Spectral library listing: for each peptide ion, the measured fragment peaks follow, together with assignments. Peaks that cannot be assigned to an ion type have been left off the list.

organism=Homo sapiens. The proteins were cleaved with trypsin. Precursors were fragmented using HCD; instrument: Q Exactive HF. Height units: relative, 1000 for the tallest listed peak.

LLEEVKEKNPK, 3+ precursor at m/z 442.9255
129.102[1000] y1-H2O
130.086[254] y1-NH3
147.113[353] y1
199.181[409] a2
226.155[76] y2-H2O
227.175[91] b2
244.165[237] y2
358.210[35] y3
372.178[33] internal-LEE
372.224[36] y6 2+
421.759[54] y7 2+
471.242[34] internal-LEEV
477.274[100] y8-H2O 2+
541.796[225] y9-H2O 2+
550.802[280] y9 2+
607.343[256] y10 2+
615.346[109] y5
743.441[105] y6
842.511[57] y7
Confidence: high

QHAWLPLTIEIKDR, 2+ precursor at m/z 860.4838
159.092[58] W immonium
175.119[157] y1
209.104[48] internal-HA
248.114[239] b2-H2O
249.098[347] b2-NH3
258.124[23] internal-AW
266.125[237] b2
290.147[20] y2
319.151[100] b3-H2O
320.136[251] b3-NH3
337.162[256] b3
371.208[22] internal-AWL
395.183[18] internal-HAW
418.241[27] y3
495.247[16] a4
505.231[94] b4-H2O
506.214[289] b4-NH3
508.268[20] internal-HAWL
523.242[79] b4
531.324[56] y4
542.822[26] y9 2+
554.318[25] internal-PLTIE
608.331[28] a5
618.315[112] b5-H2O
619.299[118] b5-NH3
636.325[114] b5
660.368[36] y5
667.403[21] internal-PLTIEI
773.450[27] y6
796.454[23] y13 2+
851.476[198] p-H2O 2+
851.977[238] p-H2O 2+ 13C
874.500[53] y7
987.582[29] y8
1066.628[12] y9-H2O
1067.613[48] y9-NH3
1084.636[1000] y9
1180.697[17] y10-NH3
1197.721[233] y10
1383.802[200] y11
1437.816[14] y12-NH3
1454.836[271] y12
1527.826[13] b13-H2O
Confidence: high